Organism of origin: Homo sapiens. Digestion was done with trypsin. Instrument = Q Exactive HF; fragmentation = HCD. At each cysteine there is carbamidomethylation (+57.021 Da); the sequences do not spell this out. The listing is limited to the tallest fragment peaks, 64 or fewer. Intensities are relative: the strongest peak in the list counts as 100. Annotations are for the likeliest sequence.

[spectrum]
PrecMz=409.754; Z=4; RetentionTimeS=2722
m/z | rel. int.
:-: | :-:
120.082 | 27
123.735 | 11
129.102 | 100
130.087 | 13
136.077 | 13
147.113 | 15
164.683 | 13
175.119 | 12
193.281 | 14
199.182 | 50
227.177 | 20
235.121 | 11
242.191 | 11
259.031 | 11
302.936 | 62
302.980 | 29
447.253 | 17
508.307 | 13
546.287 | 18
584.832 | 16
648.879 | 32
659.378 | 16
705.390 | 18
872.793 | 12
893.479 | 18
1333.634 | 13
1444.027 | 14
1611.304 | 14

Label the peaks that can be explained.
147.11 [y_1 +K] | 546.29 [y_5] | 659.38 [y_6 +L] | 893.48 [y_8 +PH] | 447.25 [y_8(2+)] | 584.83 [y_10(2+) +KF] | 648.88 [y_11(2+) +K] | 508.31 [y_13(3+) +LL] | 227.18 [b_2 +IL] | 129.10 [y_1-H2O] | 130.09 [y_1-NH3] | 199.18 [a_2] | 235.12 [internal PH] | 120.08 [F immonium]

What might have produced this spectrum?
ILLKKFPHLAEAQK [very strong, 99%]

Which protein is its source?
Large ribosomal subunit protein uL29m (MRPL47, Q9HD33), residues 233 to 246.

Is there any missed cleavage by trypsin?
Yes; the enzyme missed 2, after K4 and K5.

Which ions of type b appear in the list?
b2.